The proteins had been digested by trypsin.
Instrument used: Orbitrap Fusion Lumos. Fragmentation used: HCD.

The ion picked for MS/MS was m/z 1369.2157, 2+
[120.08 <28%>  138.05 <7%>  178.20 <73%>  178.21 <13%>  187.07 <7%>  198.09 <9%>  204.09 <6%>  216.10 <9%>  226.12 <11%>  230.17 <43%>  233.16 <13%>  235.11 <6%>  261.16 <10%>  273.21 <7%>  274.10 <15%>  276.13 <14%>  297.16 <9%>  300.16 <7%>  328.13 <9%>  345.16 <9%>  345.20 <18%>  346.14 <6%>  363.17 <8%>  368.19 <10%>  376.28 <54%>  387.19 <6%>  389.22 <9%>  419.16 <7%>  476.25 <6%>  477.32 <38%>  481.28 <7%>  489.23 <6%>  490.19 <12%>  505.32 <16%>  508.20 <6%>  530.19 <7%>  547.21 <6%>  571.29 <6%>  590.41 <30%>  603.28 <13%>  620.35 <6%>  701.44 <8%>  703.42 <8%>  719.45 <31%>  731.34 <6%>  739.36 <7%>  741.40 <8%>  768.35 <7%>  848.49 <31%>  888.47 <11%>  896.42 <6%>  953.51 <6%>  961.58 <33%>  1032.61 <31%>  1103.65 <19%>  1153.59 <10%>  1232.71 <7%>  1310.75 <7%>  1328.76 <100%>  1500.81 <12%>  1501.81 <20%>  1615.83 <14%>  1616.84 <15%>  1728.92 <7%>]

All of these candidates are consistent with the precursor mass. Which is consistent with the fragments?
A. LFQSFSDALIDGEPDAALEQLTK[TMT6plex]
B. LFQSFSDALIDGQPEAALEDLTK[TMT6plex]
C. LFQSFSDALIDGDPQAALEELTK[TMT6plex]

Best fit: C
b and y ions matched to peaks: 10 for A, 10 for B and 16 for C.

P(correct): 99%
Explained peaks: 120.08 imm(F) | 187.07 int(DA) | 198.09 int(QS-H2O) | 216.10 int(QS) | 226.12 int(PQ) | 230.17 cleaved tag | 233.16 a2 | 235.11 int(SF) | 261.16 b2 | 274.10 int(SDA) | 276.13 int(FQ) | 297.16 int(PQA) | 300.16 int(DAL) | 345.16 int(FQS-H2O) | 363.17 int(FQS) | 368.19 int(PQAA) | 376.28 y1 | 387.19 int(SDAL) | 389.22 b3 | 476.25 b4 | 477.32 y2 | 481.28 int(PQAAL) | 590.41 y3 | 701.44 y4-H2O | 719.45 y4 | 848.49 y5 | 896.42 b8 | 961.58 y6 | 1032.61 y7 | 1103.65 y8 | 1310.75 y10-H2O | 1328.76 y10 | 1500.81 y12 | 1501.81 y12+i | 1615.83 y13 | 1616.84 y13+i | 1728.92 y14